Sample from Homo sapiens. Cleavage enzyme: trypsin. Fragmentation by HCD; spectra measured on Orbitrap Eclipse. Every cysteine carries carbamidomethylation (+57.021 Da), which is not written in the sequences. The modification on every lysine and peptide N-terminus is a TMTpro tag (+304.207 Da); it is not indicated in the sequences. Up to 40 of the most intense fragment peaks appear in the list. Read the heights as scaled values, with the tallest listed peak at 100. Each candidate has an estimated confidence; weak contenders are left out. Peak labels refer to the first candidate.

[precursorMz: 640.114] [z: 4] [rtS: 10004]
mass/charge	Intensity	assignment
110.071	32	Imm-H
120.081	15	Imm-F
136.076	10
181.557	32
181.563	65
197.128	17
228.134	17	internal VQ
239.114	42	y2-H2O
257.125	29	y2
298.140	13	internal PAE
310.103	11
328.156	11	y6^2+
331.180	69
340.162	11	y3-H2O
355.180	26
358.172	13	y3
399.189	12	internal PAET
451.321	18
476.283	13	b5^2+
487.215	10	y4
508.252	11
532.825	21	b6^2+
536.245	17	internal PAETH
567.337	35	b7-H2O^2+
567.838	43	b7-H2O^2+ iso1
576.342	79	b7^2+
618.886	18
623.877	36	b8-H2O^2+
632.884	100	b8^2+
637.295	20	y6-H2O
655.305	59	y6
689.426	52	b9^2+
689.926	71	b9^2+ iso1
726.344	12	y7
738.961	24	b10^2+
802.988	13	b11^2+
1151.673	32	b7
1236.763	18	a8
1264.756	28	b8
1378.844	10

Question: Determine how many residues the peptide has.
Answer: It contains 20 residues.

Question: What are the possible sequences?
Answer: RLETFLSLLVQNLAPAETHT (confidence 99%)

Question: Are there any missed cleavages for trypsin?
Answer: The number of missed sites is 1: after R1.